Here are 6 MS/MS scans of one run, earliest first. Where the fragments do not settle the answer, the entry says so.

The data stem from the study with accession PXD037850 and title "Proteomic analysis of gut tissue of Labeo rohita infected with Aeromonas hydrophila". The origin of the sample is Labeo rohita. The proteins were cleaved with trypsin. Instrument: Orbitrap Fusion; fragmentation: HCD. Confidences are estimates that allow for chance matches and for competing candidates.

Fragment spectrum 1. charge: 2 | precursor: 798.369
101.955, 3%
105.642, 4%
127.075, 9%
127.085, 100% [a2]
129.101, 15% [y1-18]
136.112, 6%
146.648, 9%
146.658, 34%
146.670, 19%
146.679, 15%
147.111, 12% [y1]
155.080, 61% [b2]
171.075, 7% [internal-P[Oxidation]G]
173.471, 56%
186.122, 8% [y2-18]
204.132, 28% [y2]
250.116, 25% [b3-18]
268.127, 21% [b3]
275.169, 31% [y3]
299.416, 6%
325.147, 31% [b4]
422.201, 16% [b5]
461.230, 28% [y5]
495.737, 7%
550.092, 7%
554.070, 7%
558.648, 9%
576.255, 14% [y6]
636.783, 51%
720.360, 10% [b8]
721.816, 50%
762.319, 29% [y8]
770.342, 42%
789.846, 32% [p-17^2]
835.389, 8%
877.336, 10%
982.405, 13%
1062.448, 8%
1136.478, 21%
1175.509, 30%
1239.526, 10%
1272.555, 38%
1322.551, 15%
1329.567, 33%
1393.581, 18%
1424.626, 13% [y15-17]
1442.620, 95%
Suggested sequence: GPP[Oxidation]GPP[Oxidation]GKNGEDGEAGK
Confidence: medium, 70%
Next best: anything else [very low, 30%]

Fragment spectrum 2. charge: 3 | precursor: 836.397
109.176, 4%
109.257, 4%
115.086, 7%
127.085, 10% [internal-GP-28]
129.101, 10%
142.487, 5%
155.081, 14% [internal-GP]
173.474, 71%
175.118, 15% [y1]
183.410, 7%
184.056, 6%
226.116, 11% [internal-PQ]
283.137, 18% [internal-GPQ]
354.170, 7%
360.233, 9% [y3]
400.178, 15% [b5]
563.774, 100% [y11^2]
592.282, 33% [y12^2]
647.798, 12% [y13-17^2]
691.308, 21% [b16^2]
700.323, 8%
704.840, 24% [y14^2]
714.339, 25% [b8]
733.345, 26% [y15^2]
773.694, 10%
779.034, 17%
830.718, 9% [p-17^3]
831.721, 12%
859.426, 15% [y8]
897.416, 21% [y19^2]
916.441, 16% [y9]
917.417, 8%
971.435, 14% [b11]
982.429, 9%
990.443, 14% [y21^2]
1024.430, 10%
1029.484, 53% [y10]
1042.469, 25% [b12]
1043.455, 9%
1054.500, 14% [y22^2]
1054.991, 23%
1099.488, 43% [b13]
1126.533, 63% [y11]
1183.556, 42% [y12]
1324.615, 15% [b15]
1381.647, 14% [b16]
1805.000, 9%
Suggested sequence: GDAGVKGEP[Oxidation]GSAGPQGPP[Oxidation]GPSGEEGKR
Confidence: medium, 70%
Next best: anything else [very low, 30%]

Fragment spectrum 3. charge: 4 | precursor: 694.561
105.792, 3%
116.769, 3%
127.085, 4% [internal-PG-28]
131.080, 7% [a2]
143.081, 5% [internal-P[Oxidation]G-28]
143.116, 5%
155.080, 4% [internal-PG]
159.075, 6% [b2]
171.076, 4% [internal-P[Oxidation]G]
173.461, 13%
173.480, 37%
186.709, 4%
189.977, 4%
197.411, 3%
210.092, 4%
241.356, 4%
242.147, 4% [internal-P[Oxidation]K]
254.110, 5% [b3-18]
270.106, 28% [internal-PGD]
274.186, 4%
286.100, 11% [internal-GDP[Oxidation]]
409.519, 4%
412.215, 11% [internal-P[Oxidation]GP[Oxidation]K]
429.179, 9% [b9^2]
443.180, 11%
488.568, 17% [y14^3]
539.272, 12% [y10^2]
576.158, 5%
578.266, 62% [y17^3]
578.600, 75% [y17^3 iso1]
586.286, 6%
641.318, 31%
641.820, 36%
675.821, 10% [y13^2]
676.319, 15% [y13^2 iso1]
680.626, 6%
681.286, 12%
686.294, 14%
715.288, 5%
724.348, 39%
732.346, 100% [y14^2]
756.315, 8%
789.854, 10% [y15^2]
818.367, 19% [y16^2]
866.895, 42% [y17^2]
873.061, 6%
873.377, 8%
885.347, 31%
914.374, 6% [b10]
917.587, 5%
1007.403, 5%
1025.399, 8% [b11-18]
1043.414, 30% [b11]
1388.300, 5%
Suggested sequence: GTP[Oxidation]GP[Oxidation]KGDDGEPGDP[Oxidation]GTDNNRP[Oxidation]GPPGPR
Confidence: very low, 20%
Next best: GTP[Oxidation]GP[Oxidation]KGDDGEPGDP[Oxidation]GTDNNRPGPP[Oxidation]GPR [very low, 20%]; anything else [low, 60%]
The site of the modification is ambiguous.

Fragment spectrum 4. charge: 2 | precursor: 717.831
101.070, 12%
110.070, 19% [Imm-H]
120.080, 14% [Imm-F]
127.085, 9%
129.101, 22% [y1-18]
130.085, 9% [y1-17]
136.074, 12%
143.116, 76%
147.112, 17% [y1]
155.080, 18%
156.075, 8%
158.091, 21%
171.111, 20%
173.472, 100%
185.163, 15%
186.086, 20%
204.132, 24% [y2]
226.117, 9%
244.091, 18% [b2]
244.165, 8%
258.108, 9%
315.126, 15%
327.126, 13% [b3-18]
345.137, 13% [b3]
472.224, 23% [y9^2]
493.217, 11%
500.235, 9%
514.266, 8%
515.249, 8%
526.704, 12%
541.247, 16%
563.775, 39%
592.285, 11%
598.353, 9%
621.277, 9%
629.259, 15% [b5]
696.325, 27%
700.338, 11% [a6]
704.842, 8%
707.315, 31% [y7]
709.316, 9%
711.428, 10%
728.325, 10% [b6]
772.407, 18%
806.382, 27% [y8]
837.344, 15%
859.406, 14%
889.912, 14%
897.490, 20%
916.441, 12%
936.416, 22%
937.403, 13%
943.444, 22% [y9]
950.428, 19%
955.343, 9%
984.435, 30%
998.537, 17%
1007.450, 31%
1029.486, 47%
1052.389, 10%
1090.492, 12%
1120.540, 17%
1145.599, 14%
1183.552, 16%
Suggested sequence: [Carbamyl]-AETFHVSGETEGK
Confidence: fairly high, 85%
Next best: anything else [very low, 15%]

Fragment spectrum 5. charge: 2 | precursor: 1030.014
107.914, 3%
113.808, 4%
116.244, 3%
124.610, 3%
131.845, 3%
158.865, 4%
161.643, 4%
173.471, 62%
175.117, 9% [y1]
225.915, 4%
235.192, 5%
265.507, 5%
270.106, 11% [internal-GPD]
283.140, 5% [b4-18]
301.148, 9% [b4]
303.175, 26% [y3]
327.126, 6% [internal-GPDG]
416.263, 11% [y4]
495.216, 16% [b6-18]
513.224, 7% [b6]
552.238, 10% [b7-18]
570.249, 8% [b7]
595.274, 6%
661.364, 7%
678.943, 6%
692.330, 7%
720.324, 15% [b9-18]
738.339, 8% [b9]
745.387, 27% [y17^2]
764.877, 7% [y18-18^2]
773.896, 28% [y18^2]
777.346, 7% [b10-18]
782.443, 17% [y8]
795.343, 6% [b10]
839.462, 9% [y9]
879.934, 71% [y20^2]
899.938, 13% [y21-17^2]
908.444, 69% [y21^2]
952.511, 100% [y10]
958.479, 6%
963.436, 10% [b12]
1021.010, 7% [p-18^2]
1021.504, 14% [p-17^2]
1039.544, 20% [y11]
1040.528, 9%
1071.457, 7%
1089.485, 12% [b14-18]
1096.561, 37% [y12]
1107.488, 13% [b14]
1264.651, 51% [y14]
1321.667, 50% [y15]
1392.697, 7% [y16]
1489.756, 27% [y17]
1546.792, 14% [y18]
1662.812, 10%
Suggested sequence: GSVGPDGPAGPAGSP[Oxidation]GPP[Oxidation]GVIGAR
Confidence: medium, 70%
Next best: anything else [very low, 30%]

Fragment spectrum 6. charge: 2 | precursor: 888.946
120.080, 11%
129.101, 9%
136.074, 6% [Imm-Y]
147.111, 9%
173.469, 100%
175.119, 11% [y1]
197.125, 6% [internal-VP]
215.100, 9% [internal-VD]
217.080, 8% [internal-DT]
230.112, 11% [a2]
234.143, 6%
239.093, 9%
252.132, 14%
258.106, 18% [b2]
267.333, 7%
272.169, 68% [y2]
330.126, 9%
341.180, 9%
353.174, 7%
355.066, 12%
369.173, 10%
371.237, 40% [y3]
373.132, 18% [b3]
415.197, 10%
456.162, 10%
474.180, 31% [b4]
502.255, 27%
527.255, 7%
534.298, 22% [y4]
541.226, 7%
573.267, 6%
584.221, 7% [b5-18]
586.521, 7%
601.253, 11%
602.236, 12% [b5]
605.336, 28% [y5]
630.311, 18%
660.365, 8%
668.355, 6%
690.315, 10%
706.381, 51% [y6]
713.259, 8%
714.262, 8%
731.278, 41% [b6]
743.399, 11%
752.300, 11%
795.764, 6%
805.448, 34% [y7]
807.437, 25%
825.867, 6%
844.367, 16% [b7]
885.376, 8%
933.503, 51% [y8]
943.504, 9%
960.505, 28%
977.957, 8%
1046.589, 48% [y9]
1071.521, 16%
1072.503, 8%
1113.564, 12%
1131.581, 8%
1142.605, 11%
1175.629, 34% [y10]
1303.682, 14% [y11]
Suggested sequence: [Carbamyl]-DVDTQELQVTAYVPR
Confidence: fairly high, 85%
Next best: anything else [very low, 15%]